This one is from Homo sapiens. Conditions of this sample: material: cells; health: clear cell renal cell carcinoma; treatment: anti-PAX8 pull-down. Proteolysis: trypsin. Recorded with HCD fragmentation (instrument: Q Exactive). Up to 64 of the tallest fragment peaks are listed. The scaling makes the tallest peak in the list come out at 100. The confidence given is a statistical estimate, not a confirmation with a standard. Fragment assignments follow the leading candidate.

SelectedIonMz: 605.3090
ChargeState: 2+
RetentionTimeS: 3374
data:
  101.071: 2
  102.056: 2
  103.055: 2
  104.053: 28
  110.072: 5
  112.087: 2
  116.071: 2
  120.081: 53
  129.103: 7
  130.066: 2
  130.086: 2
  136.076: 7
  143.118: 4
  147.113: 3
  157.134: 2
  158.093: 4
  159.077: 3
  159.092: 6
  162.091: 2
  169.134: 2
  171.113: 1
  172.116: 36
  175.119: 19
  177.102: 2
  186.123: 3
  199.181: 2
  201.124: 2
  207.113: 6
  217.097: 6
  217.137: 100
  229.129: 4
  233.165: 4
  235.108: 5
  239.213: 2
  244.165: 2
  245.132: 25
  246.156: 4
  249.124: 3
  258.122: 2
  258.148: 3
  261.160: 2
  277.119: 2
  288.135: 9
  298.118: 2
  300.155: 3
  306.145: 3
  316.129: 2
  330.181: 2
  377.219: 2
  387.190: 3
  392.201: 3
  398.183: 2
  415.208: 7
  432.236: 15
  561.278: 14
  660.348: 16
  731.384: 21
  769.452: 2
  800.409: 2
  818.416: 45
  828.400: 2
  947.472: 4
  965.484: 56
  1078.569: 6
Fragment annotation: 217.137 a2+, 965.484 y8+, 120.081 immonium F, 818.416 y7+, 104.053 immonium M, 245.132 b2+, 731.384 y6+, 175.119 y1+, 660.348 y5+, 432.236 y3+, 561.278 y4+, 288.135 int. EW-CO, 415.208 y3-NH3+, 207.113 int. FS-CO, 1078.569 y9+, 159.092 immonium W, 217.097 int. FS-H2O, 235.108 int. FS, 233.165 int. LF-CO, 947.472 y8-H2O+, 143.118 int. AV-CO, 229.129 y2-NH3+, 246.156 y2+, 158.093 y1-NH3+, 306.145 int. FSA, 258.148 int. SAV, 159.077 int. SA, 387.190 int. SAVE, 392.201 b3+, 300.155 int. AVE, 261.160 int. LF, 298.118 int. EW-H2O, 258.122 int. WA, 800.409 y7-H2O+, 316.129 int. EW, 102.056 immonium E, 112.087 immonium R-NH3, 171.113 int. AV
Candidate peptides:
- MLFSAVEWAR: 99%
PTMs: none
Formula: C56H84N14O14S
Explained intensity: 83%
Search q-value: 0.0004
From protein: COUP transcription factor 2 (NR2F2, P24468)
Location: 219-228
Measured neutral mass: 1208.603 Da